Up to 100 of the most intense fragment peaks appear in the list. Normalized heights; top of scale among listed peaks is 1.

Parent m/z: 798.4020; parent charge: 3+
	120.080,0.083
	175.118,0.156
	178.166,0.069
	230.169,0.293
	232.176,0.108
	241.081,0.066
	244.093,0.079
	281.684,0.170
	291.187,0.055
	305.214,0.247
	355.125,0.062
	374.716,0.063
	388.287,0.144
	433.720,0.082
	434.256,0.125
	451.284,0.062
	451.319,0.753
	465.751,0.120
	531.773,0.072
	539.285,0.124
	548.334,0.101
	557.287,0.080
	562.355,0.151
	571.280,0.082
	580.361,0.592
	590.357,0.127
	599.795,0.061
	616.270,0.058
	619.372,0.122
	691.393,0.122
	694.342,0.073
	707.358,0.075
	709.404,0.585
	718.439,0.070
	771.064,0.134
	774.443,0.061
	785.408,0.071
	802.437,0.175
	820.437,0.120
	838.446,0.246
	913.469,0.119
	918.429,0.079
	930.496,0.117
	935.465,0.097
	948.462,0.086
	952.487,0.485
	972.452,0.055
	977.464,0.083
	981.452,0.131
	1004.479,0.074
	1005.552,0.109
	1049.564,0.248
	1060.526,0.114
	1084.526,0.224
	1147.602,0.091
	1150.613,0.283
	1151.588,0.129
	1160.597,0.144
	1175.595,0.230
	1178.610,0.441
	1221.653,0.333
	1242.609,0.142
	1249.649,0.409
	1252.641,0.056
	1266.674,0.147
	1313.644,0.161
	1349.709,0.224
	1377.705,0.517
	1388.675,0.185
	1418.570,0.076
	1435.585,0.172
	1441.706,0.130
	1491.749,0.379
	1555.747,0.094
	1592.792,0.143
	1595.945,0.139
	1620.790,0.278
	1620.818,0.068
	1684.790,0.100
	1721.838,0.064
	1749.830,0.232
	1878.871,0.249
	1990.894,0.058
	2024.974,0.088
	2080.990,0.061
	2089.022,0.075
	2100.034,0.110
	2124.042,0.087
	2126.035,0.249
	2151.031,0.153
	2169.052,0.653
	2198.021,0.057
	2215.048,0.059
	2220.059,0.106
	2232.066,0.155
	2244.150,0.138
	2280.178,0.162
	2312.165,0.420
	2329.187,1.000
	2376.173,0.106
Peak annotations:
451.32,y1
580.36,y2
709.40,y3
838.45,y4
952.49,y5
1151.59,y7
1252.64,y8
434.26,b1
590.36,b2
433.72,b4++
571.28,b6++
1242.61,b7
1313.64,b8
1441.71,b9
1555.75,b10
1684.79,b11
562.36,y2-H2O
691.39,y3-H2O
820.44,y4-H2O
935.47,y5-NH3
531.77,y6-H2O++
802.44,b4-CH4SO
930.50,b5-CH4SO
977.46,b5-NH3
1178.61,b7-CH4SO
1249.65,b8-CH4SO
1377.71,b9-CH4SO
1491.75,b10-CH4SO
1620.79,b11-CH4SO
1749.83,b12-CH4SO
1878.87,b13-CH4SO
120.08,immonium F
305.21,whole tag
Possible peptides:
#1 [+304.2071]-ERM[+15.9949]EQFTAQNEEEK[+304.2071] - 0.99
Elemental formula: C88[13C]14H163N23[15N]4O36S
Source protein: Synaptopodin-2 (Synpo2, Q91YE8)
Location: 493-506
Species: Mus musculus
Precursor neutral mass: 2392.184 Da

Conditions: Source organism: Mus musculus. The sample: strain: C57BL/6J; genotype: wild type; mixed in run: ages 6, 15, 24 and 30 months. Proteins were digested with trypsin. Spectra were acquired on Orbitrap Fusion Lumos.